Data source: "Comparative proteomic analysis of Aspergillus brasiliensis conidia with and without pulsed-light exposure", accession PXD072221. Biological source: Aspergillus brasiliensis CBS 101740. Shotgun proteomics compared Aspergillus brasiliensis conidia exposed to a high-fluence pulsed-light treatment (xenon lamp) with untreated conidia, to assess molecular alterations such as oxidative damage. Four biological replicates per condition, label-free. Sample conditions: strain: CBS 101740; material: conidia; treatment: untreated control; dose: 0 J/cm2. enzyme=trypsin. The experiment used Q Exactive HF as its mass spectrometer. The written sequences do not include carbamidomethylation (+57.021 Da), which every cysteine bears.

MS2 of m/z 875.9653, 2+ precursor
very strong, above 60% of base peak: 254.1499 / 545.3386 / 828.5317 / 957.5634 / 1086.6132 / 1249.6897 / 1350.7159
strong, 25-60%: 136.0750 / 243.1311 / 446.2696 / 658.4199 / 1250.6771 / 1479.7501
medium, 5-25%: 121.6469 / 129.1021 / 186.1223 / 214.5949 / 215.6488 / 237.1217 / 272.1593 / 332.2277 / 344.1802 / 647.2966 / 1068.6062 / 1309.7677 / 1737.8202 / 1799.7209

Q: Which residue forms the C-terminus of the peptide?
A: Lysine, symbol K.

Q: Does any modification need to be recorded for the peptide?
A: No, none.

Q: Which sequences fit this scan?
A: GTIETYEEGLIVNGKK
P(correct): 99%
Other contenders: none

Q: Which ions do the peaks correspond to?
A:
y3	332.23
y4	446.27
y5	545.34
y6	658.42
y8	828.53
y9	957.56
y10	1086.61
y11	1249.69
y12	1350.72
y13	1479.75
b3	272.16
y1-H2O	129.10
y10-H2O	1068.61
b3-H2O	254.15
b6-H2O	647.30
internal-GK	186.12
internal-IE	243.13
internal-TIE	344.18
Y immonium	136.08

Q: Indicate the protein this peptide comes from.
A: Glyceraldehyde-3-phosphate dehydrogenase (ASPBRDRAFT_196232, A0A1L9UKG1), residues 57 to 72.

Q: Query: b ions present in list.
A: b3.

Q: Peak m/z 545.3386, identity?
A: The peak at m/z 545.3386 belongs to y5, i.e. the last 5 residues (VNGKK), charge 1+.

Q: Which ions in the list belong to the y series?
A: y3, y4, y5, y6, y8, y9, y10, y11, y12 and y13.